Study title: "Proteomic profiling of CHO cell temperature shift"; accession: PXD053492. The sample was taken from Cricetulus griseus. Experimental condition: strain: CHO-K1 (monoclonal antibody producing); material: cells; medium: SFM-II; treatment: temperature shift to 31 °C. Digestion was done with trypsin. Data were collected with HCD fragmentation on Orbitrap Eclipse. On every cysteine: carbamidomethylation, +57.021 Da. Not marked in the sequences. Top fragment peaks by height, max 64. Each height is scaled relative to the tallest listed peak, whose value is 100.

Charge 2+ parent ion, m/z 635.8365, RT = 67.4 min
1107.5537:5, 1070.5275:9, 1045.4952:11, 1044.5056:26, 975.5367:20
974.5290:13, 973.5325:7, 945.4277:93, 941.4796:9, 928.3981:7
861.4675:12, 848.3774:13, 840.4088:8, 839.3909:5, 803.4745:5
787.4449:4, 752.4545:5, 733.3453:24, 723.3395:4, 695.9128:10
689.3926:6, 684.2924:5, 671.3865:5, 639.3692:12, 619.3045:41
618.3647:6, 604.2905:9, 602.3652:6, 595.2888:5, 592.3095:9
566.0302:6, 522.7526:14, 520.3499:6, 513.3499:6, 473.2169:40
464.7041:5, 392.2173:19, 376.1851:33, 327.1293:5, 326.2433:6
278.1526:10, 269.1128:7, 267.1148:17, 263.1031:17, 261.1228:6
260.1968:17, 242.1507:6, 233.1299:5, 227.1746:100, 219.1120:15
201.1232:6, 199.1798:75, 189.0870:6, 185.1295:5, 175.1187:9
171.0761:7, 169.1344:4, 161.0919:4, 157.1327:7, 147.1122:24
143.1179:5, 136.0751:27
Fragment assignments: y1 +K = 147.1122; y5 = 619.3045; y6 +N = 733.3453; y7 +D = 848.3774; y8 +P = 945.4277; y8^2 = 473.2169; y9 +V = 1044.5056; y9^2 = 522.7526; b2 +LI = 227.1746; b3 +V = 326.2433; y8-NH3 = 928.3981; y8-NH3^2 = 464.7041; a2 = 199.1798; int PY-CO = 233.1299; int PY = 261.1228; int PDN = 327.1293; int PDNPPY = 684.2924; imm Y = 136.0751
Best hit: LIVPDNPPYDK
Chance of being right: 0.99
Modified residues: none
Calculated monoisotopic mass: 1269.6605 Da
Mass error: -1.6 ppm
Intensity explained: 56%
Bonds covered: 6 of 10
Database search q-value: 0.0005
Observed mass: 1269.658 Da